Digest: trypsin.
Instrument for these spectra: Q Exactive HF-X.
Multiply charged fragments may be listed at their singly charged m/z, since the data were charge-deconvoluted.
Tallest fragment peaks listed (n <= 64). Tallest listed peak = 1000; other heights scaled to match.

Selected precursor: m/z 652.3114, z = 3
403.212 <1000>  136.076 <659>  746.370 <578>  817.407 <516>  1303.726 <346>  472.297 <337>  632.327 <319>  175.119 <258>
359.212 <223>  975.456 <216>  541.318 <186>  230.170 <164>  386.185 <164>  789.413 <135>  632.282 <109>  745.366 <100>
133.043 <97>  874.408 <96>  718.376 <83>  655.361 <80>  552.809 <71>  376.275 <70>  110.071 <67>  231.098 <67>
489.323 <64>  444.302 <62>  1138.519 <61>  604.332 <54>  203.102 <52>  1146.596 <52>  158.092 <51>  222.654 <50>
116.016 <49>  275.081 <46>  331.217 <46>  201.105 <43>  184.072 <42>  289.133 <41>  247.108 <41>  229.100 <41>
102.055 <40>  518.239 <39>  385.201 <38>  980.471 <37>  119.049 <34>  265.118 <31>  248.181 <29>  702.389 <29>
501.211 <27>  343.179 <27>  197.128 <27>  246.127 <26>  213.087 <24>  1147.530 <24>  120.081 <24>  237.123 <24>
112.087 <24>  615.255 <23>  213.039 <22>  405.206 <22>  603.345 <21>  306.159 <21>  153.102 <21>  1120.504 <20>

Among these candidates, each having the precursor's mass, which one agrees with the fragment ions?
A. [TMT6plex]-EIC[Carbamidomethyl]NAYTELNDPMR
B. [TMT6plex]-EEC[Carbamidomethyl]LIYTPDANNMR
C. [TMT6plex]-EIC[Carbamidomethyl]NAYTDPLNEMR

A, that is, [TMT6plex]-EIC[Carbamidomethyl]NAYTELNDPMR. Series b and y, matched ions: 15 for A, 3 for B and 11 for C.

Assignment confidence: 99%
Interpreted peaks: y1 +R = 175.119 | y2 +M = 306.159 | y3 +P = 403.212 | y4 +D = 518.239 | y5 +N = 632.282 | y6 +L = 745.366 | y7 +E = 874.408 | y8 +T = 975.456 | y9 +Y = 1138.519 | b1 +[TMT6plex]-E = 359.212 | b2 +I = 472.297 | b3 +C[Carbamidomethyl] = 632.327 | b4 +N = 746.370 | b5 +A = 817.407 | b6 +Y = 980.471 | y1-NH3 = 158.092 | y2-NH3 = 289.133 | y3-H2O = 385.201 | y3-NH3 = 386.185 | y4-NH3 = 501.211 | y5-NH3 = 615.255 | y9-H2O = 1120.504 | a1 = 331.217 | a2 = 444.302 | a3 = 604.332 | a4 = 718.376 | a5 = 789.413 | internal-PM-CO = 201.105 | internal-TE-CO = 203.102 | internal-DP = 213.087 | internal-PM = 229.100 | internal-TE = 231.098 | internal-YT-CO = 237.123 | internal-YT-H2O = 247.108 | internal-YT = 265.118 | internal-C[Carbamidomethyl]N = 275.081 | immonium E = 102.055 | immonium R-NH3 = 112.087 | immonium C(cam) = 133.043 | immonium Y = 136.076 | intact tag = 230.170